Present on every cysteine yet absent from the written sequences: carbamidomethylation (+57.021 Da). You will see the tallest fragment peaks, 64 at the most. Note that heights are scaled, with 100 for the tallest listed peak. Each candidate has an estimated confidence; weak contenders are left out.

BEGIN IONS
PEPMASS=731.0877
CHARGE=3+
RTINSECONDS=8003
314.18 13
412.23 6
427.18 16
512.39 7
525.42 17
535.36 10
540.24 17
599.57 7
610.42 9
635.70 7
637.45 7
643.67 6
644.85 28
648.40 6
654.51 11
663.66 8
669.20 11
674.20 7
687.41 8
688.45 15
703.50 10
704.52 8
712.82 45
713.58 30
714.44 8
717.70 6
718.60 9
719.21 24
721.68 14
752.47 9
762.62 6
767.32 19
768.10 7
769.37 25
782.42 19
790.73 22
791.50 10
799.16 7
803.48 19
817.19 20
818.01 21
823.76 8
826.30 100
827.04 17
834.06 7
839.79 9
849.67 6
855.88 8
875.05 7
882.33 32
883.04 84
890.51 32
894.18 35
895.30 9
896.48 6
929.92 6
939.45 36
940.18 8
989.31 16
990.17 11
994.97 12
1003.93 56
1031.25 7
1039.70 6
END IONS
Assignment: LAELINIK(+8.01)PSTLSDYLNLR(+10.01) [99%]
Molecular formula: C86[13C]12H165N19[15N]6O30; Calculated mass: 2190.2379 Da; Precursor error: +1.5 ppm; Share of listed intensity explained: 55%; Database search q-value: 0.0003; Taxon: Staphylococcus aureus; Observed mass: 2190.241 Da; Stretches of unproven order: A2-E3, P9-L12, N17-R19
Interpreted peaks:
b3: 314.18
y3: 412.23
b4: 427.18
a5: 512.39
y4: 525.42
b10-H2O++: 535.36
b5: 540.24
b6-NH3: 637.45
y11++: 644.85
b6: 654.51
y5: 688.45
y12++: 712.82
b14++: 752.47
b7: 767.32
y13++: 769.37
y6: 803.48
y14++: 826.30
b15++: 834.06
y15++: 883.04
y7: 890.51
y16++: 939.45
y17++ or b18++: 1003.93
y18++: 1039.70

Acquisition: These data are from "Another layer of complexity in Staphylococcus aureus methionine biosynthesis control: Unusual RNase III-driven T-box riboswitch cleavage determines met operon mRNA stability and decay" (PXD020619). Sample organism: Staphylococcus aureus subsp. aureus str. Newman. The digestion used trypsin. Fragmentation by CID. Expect fragment mass errors of up to 0.5 m/z.